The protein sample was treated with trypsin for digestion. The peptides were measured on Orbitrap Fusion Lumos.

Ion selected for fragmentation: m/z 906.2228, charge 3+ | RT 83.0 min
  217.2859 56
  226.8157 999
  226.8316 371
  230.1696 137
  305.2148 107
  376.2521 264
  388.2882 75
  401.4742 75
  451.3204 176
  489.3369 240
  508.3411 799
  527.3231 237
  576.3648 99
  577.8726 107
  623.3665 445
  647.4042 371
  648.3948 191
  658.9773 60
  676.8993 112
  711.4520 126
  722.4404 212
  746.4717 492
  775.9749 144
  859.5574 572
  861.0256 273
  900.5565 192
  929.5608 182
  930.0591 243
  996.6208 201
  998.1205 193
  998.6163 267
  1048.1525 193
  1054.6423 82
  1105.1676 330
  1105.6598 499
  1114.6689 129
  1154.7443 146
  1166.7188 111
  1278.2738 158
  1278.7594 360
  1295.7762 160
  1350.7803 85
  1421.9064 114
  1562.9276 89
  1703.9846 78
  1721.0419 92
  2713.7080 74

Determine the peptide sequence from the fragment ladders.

Charge 3+ and m/z 906.2228 put the neutral mass of the precursor at 2715.647 Da.

y ions, from the C-terminus, starting at water plus a proton (19.018):
y1 451.3204: +432.3026 = K(+304.21)
y2 508.3411: +57.0207 = G
y3 623.3665: +115.0254 = a gap consistent with D
y4 722.4404: +99.0739 = V
y5 1154.7443: +432.3039 = K(+304.21)
y ion 1421.9064: +267.1621 = a stretch of undetermined residues
y ion 1721.0419: +299.1355 = a stretch of undetermined residues
MH+ minus the last y ion: 995.61 = a stretch of undetermined residues

b ions read from the N-terminal end; the starting point is a proton (1.007):
b1 376.2521: +375.2448 = A with the terminal +304.21
b2 489.3369: +113.0848 = L/I
b3 576.3648: +87.0279 = S
b4 647.4042: +71.0394 = A
b5 746.4717: +99.0675 = V
b6 859.5574: +113.0857 = L/I
b7 996.6208: +137.0634 = H
b9 1166.7188: +170.0980 = a gap that could be A + V, or G + L/I
b10 1295.7762: +129.0574 = E
b ion 1562.9276: +267.1514 = a stretch of undetermined residues

Result: [+304.2071]-ALSAVLH{170.0980}E{267.1514}K[+304.2071]V{115.0254}GK[+304.2071], incomplete where a mass is shown. Mass does not tell L from I, so L stands for either.

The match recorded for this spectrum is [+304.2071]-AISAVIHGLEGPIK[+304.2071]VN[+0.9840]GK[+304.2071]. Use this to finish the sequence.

- GL: calculated 170.106, observed 170.0980
- GPI: calculated 267.158, observed 267.1514
- N[+0.9840]: calculated 115.027, observed 115.0254
The peptide's calculated mass is 2715.647 Da.

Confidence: 99%
Assignments: whole tag 305.21, b1 376.25, y1 451.32, b2 489.34, y2 508.34, b8^2 527.32, b3 576.36, y5^2 577.87, y3 623.37, b4 647.40, b10^2 648.39, b11^2 676.90, y8^2 711.45, y4 722.44, b5 746.47, y9^2 775.97, b6 859.56, y11^2 861.03, parent-17^3 900.56, y12^2 929.56, y12^2+i 930.06, b7 996.62, b14^2 998.12, b14^2+i 998.62, b16^2 1105.17, y16-18^2 1105.66, y16^2 1114.67, y5 1154.74, b9 1166.72, b10 1295.78, y8 1421.91, b13 1562.93, y11 1721.04